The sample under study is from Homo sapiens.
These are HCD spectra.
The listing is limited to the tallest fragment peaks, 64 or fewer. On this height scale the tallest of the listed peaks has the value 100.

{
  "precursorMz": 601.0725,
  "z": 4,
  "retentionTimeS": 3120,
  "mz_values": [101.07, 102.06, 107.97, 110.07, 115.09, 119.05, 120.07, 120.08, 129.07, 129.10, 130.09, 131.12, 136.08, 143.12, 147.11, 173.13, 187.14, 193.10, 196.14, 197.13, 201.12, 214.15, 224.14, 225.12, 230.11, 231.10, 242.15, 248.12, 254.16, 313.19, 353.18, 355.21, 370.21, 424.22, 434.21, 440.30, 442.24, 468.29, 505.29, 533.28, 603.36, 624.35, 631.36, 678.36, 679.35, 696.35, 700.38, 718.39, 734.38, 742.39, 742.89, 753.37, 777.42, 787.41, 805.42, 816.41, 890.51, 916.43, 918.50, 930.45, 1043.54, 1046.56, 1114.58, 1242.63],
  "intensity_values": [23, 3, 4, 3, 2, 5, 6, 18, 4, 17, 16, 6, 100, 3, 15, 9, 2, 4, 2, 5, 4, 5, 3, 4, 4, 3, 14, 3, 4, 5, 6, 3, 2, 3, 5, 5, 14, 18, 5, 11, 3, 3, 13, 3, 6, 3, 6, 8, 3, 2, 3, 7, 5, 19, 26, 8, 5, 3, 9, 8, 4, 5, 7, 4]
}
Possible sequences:
  PRTIYSSLQLQALNHRFQQT - confident
PTMs: none
Formula: C106H169N33O31
Precursor error: -2.2 ppm
Explained intensity: 71%
Protein: Homeobox protein DLX-6 (DLX6, P56179)
Taxon: Homo sapiens
Stretches of unproven order: P1-R2, R16-Q18
Marked peaks: {"y1+": 120.07, "y2+": 248.12, "y5+": 679.35, "y6+": 816.41, "y7+": 930.45, "y8+": 1043.54, "y9+": 1114.58, "y10+": 1242.63, "y11++": 678.36, "y12++": 742.39, "b2+": 254.16, "b3+": 355.21, "b4+": 468.29, "b5+": 631.36, "b6+": 718.39, "b7+": 805.42, "b8+": 918.50, "b9+": 1046.56, "y1-H2O+": 102.06, "y2-H2O+": 230.11, "y2-NH3+": 231.10, "b6-H2O+": 700.38, "b7-H2O+": 787.41, "a4+": 440.30, "a5+": 603.36, "a7+": 777.42, "a8+": 890.51, "internal SL-CO": 173.13, "internal SL": 201.12, "internal LQ-CO": 214.15, "internal LQ": 242.15, "internal LQA": 313.19, "internal QLQ": 370.21, "imm(Q)": 101.07, "imm(H)": 110.07, "imm(F)": 120.08, "imm(Y)": 136.08, "y12++ isotope": 742.89}